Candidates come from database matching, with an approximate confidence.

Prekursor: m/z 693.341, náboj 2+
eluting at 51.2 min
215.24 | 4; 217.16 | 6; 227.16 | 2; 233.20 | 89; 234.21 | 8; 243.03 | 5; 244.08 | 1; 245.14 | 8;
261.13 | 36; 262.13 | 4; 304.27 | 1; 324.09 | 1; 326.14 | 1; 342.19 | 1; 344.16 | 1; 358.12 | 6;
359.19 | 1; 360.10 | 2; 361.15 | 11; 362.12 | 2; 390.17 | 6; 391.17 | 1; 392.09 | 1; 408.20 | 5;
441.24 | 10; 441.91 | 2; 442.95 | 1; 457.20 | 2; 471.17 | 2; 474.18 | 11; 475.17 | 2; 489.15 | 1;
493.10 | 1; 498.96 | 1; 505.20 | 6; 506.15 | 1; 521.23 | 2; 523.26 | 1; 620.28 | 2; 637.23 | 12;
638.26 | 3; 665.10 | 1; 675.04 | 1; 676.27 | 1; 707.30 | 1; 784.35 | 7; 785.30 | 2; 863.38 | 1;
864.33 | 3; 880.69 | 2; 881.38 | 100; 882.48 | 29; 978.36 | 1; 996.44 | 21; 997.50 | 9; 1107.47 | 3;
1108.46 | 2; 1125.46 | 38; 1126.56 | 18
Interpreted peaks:
* 361.15 = y3 +GER
* 474.18 = y4 +L
* 637.23 = y5 +Y
* 784.35 = y6 +F
* 881.38 = y7 +P
* 441.24 = y7²⁺
* 996.44 = y8 +D
* 1125.46 = y9 +E
* 261.13 = b2 +FL
* 390.17 = b3 +E
* 505.20 = b4 +D
* 864.33 = y7-NH3
* 1107.47 = y9-H2O
* 243.03 = b2-H2O
* 233.20 = a2
* 391.17 = b3 iso1
* 475.17 = y4 iso1
* 506.15 = b4 iso1
* 638.26 = y5 iso1
* 785.30 = y6 iso1
* 882.48 = y7 iso1
* 997.50 = y8 iso1
* 1126.56 = y9 iso1
Top hit: FLEDPFYLGER (99%)
Modified residues: none
Elemental formula: C66H92N14O19
Theoretical neutral mass: 1384.6663 Da
Protein's organism: Bacillus subtilis
Observed mass: 1384.667 Da

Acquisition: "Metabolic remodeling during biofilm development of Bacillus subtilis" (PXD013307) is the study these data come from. Organism(s): Bacillus subtilis subsp. subtilis NCIB 3610 = ATCC 6051 = DSM 10. The sample: strain: NCIB 3610; material: pellicle biofilm cells; time: 32 h. Proteolytic enzyme: trypsin. Precursor fragmentation: HCD. Fragment tolerance: 0.5 m/z.